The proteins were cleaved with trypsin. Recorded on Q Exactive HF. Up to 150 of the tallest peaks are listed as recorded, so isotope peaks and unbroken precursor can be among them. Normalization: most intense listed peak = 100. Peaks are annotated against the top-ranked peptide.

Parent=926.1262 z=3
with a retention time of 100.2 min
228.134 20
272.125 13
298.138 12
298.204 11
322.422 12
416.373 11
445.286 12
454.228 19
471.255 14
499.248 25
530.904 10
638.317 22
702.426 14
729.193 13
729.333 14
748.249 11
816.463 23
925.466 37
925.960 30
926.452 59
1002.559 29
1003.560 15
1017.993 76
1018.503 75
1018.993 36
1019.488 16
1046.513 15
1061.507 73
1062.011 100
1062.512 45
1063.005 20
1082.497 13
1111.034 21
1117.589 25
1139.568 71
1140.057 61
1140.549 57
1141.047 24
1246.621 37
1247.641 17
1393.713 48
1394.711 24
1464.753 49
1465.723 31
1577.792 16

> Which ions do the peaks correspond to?
1062.011 is y(20)++ 13C; 1017.993 is y(19)++; 1018.503 is y(19)++ 13C; 1061.507 is y(20)++; 1139.568 is y(22)++; 1464.753 is y(14); 1393.713 is y(13); 1062.512 is y(20)++ 13C2; 1246.621 is y(12); 1002.559 is y(10); 1117.589 is y(11); 499.248 is b(5); 1394.711 is y(13) 13C; 816.463 is y(8); 638.317 is b(7)-NH3; 1111.034 is y(21)++; 228.134 is NL internal; 1063.005 is y(20)++ 13C3; 1577.792 is y(15); 1003.560 is y(10) 13C; 702.426 is y(7); 471.255 is a(5); 272.125 is b(3); 298.138 is PAE internal; 445.286 is y(4)

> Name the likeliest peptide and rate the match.
1. AAENLGVSPAEC[Carbamidomethyl]IAFEDSVNGSIAAKR 0.99

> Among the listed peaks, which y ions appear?
y4, y7, y8, y10, y11, y12, y13, y14, y15, y19, y20, y21 and y22.

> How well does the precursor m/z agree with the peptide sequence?
Calculated m/z: 926.1239; error: +2.5 ppm.

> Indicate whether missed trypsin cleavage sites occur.
1: after K26.